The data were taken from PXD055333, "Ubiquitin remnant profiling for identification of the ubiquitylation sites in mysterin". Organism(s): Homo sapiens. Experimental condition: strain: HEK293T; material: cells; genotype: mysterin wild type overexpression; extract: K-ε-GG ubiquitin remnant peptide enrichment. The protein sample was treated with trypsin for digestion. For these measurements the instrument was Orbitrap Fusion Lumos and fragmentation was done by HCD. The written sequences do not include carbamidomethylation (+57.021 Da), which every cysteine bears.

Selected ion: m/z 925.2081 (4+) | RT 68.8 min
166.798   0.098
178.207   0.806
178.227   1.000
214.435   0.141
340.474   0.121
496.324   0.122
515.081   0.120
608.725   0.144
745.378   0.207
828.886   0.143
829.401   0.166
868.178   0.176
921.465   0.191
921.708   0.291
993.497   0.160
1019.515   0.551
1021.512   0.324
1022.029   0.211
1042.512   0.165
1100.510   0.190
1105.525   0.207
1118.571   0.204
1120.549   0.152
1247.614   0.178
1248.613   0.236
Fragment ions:
ion	m/z
y4	496.324
y9	1019.515
y10	1118.571
y11	1247.614
y12^2+	745.378
y18^2+	1021.512
b9	1100.510
b14^2+	828.886
y11 M+1	1248.613
Proposed sequence: VLQHYQESDKGEELGPGNVQK(gg)EVSSSFDHVIK, 0.60
Precursor neutral mass: 3696.803 Da